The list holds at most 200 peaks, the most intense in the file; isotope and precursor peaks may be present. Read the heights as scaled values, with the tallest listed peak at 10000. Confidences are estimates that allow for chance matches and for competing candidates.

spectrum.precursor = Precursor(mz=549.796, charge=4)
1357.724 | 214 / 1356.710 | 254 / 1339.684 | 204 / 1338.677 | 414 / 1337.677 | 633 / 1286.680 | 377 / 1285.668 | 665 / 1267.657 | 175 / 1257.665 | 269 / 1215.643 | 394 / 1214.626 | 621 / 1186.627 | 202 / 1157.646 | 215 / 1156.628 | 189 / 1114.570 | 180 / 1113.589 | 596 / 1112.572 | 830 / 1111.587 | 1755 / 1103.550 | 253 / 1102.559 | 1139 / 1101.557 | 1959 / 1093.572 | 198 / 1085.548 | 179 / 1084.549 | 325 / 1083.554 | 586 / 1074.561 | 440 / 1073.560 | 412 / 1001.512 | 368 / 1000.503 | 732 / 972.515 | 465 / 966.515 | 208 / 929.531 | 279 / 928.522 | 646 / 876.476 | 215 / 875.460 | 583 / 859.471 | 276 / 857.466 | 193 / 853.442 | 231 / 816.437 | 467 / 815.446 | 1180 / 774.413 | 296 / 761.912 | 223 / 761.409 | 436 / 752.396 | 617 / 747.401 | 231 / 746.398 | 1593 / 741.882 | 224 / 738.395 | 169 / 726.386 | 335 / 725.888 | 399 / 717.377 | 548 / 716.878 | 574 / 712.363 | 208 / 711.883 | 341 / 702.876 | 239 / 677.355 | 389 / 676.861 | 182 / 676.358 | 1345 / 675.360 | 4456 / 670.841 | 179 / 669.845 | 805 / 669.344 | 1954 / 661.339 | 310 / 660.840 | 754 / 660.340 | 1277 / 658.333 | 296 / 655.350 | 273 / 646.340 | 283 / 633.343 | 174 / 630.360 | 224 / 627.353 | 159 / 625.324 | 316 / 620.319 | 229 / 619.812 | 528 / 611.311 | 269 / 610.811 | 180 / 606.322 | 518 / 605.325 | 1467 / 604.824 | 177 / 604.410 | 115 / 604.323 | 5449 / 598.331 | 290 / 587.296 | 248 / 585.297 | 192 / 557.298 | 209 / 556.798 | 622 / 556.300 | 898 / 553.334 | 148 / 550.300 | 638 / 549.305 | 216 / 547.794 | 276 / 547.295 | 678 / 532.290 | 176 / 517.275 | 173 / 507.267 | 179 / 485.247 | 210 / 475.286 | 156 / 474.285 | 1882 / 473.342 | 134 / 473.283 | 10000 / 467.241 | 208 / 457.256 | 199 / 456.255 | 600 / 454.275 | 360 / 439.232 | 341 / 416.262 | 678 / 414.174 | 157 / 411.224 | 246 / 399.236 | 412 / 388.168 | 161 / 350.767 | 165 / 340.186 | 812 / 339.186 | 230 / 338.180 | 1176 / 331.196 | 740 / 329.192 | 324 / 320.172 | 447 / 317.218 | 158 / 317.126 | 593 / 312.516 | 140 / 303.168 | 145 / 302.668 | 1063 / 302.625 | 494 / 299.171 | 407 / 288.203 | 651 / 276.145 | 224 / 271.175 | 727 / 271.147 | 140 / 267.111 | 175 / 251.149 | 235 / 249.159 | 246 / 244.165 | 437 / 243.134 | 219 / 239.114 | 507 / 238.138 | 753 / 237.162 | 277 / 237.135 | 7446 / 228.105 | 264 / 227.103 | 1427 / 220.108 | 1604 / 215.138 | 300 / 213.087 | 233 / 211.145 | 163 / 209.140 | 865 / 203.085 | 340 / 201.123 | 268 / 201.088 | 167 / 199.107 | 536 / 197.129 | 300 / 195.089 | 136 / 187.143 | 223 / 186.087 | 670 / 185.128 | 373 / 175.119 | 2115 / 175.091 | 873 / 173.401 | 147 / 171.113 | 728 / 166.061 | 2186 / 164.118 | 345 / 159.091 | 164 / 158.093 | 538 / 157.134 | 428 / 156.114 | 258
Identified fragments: 175.119 -> y1 +R, 288.203 -> y2 +L, 416.262 -> y3 +Q, 473.283 -> y4 +G, 604.323 -> y5 +M, 302.668 -> y5²⁺, 675.360 -> y6 +A, 746.398 -> y7 +A, 859.471 -> y8 +L, 1214.626 -> y11 +EPE, 237.135 -> b2 +VH, 338.180 -> b3 +T, 485.247 -> b4 +F, 598.331 -> b5 +I, 1111.587 -> b9, 556.300 -> b9²⁺, 1337.677 -> b11 +PE, 669.344 -> b11²⁺, 725.888 -> b12²⁺ +L, 761.409 -> b13²⁺ +A, 158.093 -> y1-NH3, 271.175 -> y2-NH3, 399.236 -> y3-NH3, 456.255 -> y4-NH3, 587.296 -> y5-NH3, 658.333 -> y6-NH3, 655.350 -> y12-H2O²⁺, 320.172 -> b3-H2O, 467.241 -> b4-H2O, 1093.572 -> b9-H2O, 547.295 -> b9-H2O²⁺, 660.340 -> b11-H2O²⁺, 716.878 -> b12-H2O²⁺, 752.396 -> b13-H2O²⁺, 853.442 -> b15-H2O²⁺, 209.140 -> a2, 457.256 -> a4, 157.134 -> internal-LA-CO, 175.091 -> internal-AM-CO, 185.128 -> internal-LA, 186.087 -> internal-GQ, 199.107 -> internal-EP-CO, 203.085 -> internal-AM, 215.138 -> internal-LE-CO, 227.103 -> internal-EP, 239.114 -> internal-HT, 243.134 -> internal-LE, 299.171 -> internal-GQL, 317.126 -> internal-MGQ, 340.186 -> internal-LEP, 388.168 -> internal-AMGQ, 411.224 -> internal-PELA, 532.290 -> internal-FIDR, 228.105 -> internal-EP 13C, 238.138 -> b2 13C, 303.168 -> y5²⁺ 13C, 339.186 -> b3 13C, 474.285 -> y4 13C, 475.286 -> y4 13C2, 547.794 -> b9-H2O²⁺ 13C, 556.798 -> b9²⁺ 13C, 557.298 -> b9²⁺ 13C2, 605.325 -> y5 13C, 660.840 -> b11-H2O²⁺ 13C, 661.339 -> b11-H2O²⁺ 13C2, 669.845 -> b11²⁺ 13C, 676.358 -> y6 13C, 717.377 -> b12-H2O²⁺ 13C, 726.386 -> b12²⁺ 13C, 747.401 -> y7 13C, 761.912 -> b13²⁺ 13C, 1338.677 -> b11 13C, 1339.684 -> b11 13C2
Sequence: VHTFIDRLEPELAAMGQLR
Confidence: secure, 99%
Chemical formula: C97H158N28O28S
Explained intensity: 67%
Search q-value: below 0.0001
Protein match: Phosphatidylinositol-3-phosphatase SAC1 (EmuJ_001151400, A0A068YNK7)
Measured neutral mass: 2195.155 Da

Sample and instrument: Sample origin: Echinococcus multilocularis. Experimental condition: material: metacestode vesicle tissue; method: nanoLC C18, Q Exactive, data-dependent label-free. Protein digestion was performed with trypsin. Fragmentation technique: HCD.